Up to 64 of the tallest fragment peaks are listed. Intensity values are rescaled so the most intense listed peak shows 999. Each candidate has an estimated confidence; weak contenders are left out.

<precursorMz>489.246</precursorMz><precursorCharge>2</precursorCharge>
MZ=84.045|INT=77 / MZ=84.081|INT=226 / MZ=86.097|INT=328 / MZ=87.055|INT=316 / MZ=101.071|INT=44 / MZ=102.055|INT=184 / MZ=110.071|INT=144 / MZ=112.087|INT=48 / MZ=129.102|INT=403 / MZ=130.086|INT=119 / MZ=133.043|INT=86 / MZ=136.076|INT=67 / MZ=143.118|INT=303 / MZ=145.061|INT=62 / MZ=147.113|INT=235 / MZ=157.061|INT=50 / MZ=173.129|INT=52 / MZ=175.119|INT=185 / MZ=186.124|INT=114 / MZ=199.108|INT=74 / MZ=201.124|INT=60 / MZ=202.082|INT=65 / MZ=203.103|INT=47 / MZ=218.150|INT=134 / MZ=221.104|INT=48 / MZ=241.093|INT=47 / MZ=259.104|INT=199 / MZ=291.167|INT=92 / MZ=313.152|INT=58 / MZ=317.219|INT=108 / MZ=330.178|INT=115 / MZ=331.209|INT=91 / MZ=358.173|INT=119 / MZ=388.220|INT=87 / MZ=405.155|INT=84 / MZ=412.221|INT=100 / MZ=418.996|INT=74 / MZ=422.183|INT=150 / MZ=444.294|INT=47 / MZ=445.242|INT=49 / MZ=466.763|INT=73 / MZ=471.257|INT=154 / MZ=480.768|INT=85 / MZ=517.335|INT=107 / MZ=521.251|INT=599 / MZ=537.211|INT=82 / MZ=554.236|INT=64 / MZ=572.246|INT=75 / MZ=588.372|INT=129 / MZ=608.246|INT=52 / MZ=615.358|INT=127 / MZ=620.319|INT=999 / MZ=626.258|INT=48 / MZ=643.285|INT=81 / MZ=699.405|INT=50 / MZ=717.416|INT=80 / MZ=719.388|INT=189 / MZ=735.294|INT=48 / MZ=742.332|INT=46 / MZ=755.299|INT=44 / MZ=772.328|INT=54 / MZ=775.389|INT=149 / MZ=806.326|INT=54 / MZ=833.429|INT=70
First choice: GSNVVVC[Carbamidomethyl]SR
ID confidence: high, 99%
Modified residues: carbamidomethylation on C7
Calculated mass: 976.4760 Da
Matched intensity: 39%
Measured neutral mass: 976.477 Da
Order not fixed by the main ion series: G1-S2, C7-S8
Interpreted peaks:
87.055	immonium N
112.087	immonium R-NH3
133.043	immonium C(cam)
145.061	b2
175.119	y1
241.093	b3-H2O
259.104	b3
330.178	a4
358.173	b4
405.155	y3-NH3
422.183	y3
521.251	y4
620.319	y5
719.388	y6
833.429	y7

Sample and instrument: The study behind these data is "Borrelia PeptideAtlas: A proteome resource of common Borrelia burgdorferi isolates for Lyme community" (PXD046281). The biological material was derived from Borreliella burgdorferi. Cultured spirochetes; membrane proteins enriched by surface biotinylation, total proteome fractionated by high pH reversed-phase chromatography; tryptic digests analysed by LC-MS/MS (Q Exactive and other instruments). Recorded for this sample: run type: fraction series; strain: B31-5A4; extract: total proteome, high pH reversed-phase fractionation; fraction: fraction 13.